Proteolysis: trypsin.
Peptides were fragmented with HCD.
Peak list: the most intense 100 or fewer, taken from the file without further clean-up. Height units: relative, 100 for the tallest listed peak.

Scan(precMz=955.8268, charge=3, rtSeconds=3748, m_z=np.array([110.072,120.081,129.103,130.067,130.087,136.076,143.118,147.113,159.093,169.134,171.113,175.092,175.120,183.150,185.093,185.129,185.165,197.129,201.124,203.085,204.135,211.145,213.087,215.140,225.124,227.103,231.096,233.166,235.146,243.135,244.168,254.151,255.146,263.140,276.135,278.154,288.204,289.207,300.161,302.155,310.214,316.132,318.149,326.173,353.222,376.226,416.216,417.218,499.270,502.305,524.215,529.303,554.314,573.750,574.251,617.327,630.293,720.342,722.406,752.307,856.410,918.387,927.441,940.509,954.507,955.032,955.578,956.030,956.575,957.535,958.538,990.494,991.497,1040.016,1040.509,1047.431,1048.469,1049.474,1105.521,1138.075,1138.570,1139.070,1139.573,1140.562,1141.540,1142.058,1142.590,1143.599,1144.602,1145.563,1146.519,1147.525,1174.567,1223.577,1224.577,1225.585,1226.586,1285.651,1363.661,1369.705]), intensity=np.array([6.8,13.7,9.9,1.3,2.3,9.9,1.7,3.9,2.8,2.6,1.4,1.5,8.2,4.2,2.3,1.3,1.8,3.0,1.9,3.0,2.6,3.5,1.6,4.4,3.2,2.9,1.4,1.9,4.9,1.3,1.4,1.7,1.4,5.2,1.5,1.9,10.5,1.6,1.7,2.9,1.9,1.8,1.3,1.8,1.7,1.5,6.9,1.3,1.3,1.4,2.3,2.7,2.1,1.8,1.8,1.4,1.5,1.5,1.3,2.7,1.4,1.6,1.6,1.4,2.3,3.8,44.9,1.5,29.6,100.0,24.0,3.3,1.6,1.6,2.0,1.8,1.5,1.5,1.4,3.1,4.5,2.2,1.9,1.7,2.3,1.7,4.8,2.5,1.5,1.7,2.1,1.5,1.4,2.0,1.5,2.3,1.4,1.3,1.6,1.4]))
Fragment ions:
* 147.113 = y1+ +K
* 204.135 = y2+ +G
* 416.216 = y4+ +PD
* 529.303 = y5+ +L
* 1285.651 = y12+
* 263.140 = b2+ +VY
* 376.226 = b3+ +L
* 129.103 = y1-H2O+
* 130.087 = y1-NH3+
* 235.146 = a2+
* 136.076 = imm. Y
* 159.093 = imm. W
* 417.218 = y4+ iso1
Candidates: {"VYLAAATLRPETMYGQTNAWVLPDGK": "90%"}
Modifications: none; Calculated monoisotopic mass: 2864.4531 Da; Precursor error: +1.9 ppm; Intensity explained: 12%; Bond coverage: 7 of 25; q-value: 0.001; Observed mass: 2864.459 Da; Residues whose order the peaks leave open: V1-Y2, A4-Y14, G15-V21, P23-D24